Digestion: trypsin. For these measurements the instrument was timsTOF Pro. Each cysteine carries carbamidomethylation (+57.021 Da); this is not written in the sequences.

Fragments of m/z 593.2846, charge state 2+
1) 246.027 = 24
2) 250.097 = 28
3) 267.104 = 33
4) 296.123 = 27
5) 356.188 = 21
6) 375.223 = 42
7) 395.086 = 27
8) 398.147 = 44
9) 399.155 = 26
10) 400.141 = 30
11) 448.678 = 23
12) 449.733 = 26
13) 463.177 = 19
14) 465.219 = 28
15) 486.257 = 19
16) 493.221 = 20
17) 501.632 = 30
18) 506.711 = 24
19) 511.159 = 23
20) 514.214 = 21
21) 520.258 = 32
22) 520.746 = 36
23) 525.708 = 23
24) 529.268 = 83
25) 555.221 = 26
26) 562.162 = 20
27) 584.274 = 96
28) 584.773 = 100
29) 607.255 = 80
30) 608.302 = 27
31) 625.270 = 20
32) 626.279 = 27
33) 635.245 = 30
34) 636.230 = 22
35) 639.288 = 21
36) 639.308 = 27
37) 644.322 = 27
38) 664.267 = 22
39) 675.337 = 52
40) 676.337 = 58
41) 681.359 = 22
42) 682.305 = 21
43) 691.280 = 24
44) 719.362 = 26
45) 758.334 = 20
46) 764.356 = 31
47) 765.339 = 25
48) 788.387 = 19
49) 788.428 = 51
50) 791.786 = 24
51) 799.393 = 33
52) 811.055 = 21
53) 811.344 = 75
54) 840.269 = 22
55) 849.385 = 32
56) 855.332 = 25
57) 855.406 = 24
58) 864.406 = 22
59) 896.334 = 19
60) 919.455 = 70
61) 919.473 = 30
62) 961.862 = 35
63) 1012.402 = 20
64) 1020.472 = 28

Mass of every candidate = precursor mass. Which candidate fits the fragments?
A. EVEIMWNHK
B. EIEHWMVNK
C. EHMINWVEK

EHMINWVEK, option C. Matching b and y ions: 0 for A, 0 for B and 8 for C.

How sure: 95%
Assigned peaks: 267.10 is b2 | 375.22 is y3 | 398.15 is b3 | 493.22 is b4-18 | 520.26 is y8-17^2 | 584.27 is precursor-18^2 | 584.77 is precursor-17^2 | 607.26 is b5-18 | 625.27 is b5 | 675.34 is y5 | 788.43 is y6 | 811.34 is b6 | 919.47 is y7